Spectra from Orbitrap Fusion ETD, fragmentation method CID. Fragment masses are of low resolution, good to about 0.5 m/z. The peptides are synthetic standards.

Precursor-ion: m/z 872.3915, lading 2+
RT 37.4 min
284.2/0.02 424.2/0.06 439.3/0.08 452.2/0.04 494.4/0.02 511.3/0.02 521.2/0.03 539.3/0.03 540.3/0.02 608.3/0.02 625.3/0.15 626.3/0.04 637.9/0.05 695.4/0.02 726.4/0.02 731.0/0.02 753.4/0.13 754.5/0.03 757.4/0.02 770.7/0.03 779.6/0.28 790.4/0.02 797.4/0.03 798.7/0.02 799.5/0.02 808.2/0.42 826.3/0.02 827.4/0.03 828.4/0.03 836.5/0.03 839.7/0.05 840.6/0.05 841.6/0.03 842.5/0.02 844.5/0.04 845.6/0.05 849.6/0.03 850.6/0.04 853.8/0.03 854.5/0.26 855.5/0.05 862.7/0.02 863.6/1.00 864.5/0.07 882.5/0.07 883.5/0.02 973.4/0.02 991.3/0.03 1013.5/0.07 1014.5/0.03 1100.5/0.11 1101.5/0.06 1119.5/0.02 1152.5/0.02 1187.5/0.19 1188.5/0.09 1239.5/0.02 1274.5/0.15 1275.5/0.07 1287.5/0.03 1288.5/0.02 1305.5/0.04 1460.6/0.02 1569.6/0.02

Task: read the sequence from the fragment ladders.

The precursor at m/z 872.3915, charge 2+, has a neutral mass of 1742.768 Da.

Take water plus a proton (19.018) as the start and read the y series from the C-terminus:
y 439.3: +420.3 = unidentified residues
y 625.3: +186.0 = W
y 753.4: +128.1 = K/Q
y 882.5: +129.1 = E
y 1013.5: +131.0 = M
y 1100.5: +87.0 = S
y 1187.5: +87.0 = S
y 1274.5: +87.0 = S
y 1460.6: +186.1 = W
Mass difference, last y ion to MH+: 283.2 = a gap that may be P + W (this step gives no order)

b series from the N-terminal end, starting value H+ (1.007):
b 991.3: +990.3 = unidentified residues
b 1119.5: +128.2 = K/Q
b 1305.5: +186.0 = W
b 1569.6: +264.1 = a gap that may be T + Y (this step gives no order)
The whole peptide (MH+ - H2O) lies 156.2 above the last b ion, matching R

Combined: {283.2}WSSSME(K/Q)W{264.1}R. These steps give only the mass of each gap.

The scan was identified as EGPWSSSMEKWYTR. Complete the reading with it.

EGP accounts for the 283.2 gap (calc. 283.117).
YT accounts for the 264.1 gap (calc. 264.111).
The whole peptide comes to 1742.772 Da, against 1742.768 measured.

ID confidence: near certain
Matched peaks: 439.3 y(3), 452.2 b(4)-H2O, 539.3 b(5)-H2O, 625.3 y(4), 637.9 y(10)++, 731.0 y(11)++, 753.4 y(5), 754.5 y(5) 13C, 779.6 y(12)++, 808.2 y(13)++, 844.5 b(8)-H2O, 863.6 precursor-H2O++, 882.5 y(6), 883.5 y(6) 13C, 973.4 b(9)-H2O, 991.3 b(9), 1013.5 y(7), 1014.5 y(7) 13C, 1100.5 y(8), 1119.5 b(10), 1187.5 y(9), 1188.5 y(9) 13C, 1274.5 y(10), 1275.5 y(10) 13C, 1287.5 b(11)-H2O, 1305.5 b(11), 1460.6 y(11), 1569.6 b(13)